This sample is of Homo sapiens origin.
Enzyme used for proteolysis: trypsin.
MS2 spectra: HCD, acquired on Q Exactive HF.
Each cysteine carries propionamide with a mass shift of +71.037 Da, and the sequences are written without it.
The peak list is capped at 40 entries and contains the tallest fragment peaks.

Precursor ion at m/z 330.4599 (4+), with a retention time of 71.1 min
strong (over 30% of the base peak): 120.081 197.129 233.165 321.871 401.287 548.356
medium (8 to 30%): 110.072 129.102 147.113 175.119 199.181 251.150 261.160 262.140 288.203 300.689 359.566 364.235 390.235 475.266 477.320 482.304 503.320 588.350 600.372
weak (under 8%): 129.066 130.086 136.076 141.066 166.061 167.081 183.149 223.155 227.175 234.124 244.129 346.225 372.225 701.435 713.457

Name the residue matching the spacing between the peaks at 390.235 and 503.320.
They sit 113.085 apart, and that matches leucine or isoleucine (L/I) (residue mass 113.084).

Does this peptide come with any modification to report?
No, none to report.

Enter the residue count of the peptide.
It has 11 residues.

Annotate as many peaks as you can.
110.072 is imm(H), 129.102 is y1-H2O, 130.086 is y1-NH3, 147.113 is y1, 244.129 is y2-H2O, 262.140 is y2, 300.689 is y5++, 321.871 is y8+++, 359.566 is y9+++, 364.235 is internal LIH, 372.225 is y3-H2O, 390.235 is y3, 475.266 is b4-H2O, 477.320 is internal LIHL, 482.304 is y8++, 503.320 is y4, 588.350 is b5-H2O, 600.372 is y5, 701.435 is b6-H2O, 713.457 is y6

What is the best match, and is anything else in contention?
{"ELIHLLPIKDK": "99%"}

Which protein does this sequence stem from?
Nucleolar complex protein 3 homolog (NOC3L, Q8WTT2), residues 148 to 158.